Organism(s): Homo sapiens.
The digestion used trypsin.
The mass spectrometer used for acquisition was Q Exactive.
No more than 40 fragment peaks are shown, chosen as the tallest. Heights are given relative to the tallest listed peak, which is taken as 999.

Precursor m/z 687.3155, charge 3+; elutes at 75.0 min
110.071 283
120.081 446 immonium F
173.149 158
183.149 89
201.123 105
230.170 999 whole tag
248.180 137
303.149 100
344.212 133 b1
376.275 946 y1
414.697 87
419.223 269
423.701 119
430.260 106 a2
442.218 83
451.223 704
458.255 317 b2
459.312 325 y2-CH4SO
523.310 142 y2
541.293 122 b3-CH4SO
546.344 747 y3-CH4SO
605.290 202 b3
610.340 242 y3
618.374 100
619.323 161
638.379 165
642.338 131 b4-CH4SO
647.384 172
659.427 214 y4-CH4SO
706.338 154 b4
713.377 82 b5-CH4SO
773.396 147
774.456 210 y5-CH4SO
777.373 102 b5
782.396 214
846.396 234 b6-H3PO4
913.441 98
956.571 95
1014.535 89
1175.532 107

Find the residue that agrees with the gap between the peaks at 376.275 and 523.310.
The interval measures 147.035 and matches methionine (M) with oxidation, residue mass 147.035.

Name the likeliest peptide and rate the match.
{"(+229.16)-NNM(+15.99)TAS(+79.97)MFDLSM(+15.99)K(+229.16)": "99%"}

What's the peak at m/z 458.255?
The m/z 458.255 peak is b2, meaning the first 2 residues (NN), charge 1+.